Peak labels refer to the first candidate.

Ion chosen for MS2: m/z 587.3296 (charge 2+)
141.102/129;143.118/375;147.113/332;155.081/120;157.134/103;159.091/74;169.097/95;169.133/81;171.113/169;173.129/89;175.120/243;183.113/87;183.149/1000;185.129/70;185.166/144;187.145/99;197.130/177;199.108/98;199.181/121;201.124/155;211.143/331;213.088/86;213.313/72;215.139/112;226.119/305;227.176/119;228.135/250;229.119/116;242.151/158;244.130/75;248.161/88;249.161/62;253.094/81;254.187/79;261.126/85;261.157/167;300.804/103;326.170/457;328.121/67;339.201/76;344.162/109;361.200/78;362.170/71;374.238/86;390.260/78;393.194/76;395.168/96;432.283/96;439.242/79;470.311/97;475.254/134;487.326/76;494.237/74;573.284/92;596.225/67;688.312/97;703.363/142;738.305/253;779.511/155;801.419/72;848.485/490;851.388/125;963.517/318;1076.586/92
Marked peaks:
* 147.113 = y1
* 261.157 = y2
* 374.238 = y3
* 487.326 = y4
* 848.485 = y7
* 963.517 = y8
* 1076.586 = y9
* 211.143 = b2
* 326.170 = b3
* 244.130 = y2-NH3
* 183.149 = a2
* 344.162 = internal PYT-H2O
* 362.170 = internal PYT
* 475.254 = internal PYTL
ID: PLDPYTLLNK
ID confidence: secure
Chemical formula: C55H88N12O16; Calculated monoisotopic mass: 1172.6441 Da; Matched intensity: 39%; Bonds covered: 7 of 9; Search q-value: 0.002; From protein: Cytochrome P450 2D3 (Cyp2d3, P12938); Protein positions: 174-183; Protein's organism: Rattus norvegicus; Order taken from the database: P4-T6

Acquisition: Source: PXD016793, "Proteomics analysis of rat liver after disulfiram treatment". The sample was taken from Rattus norvegicus. The sample: strain: Sprague-Dawley; material: liver; treatment: disulfiram; dose: 100 mg/kg body weight; medium: standard diet; time: 12 weeks. The proteins were cleaved with trypsin. Instrument and fragmentation method: Q Exactive, HCD.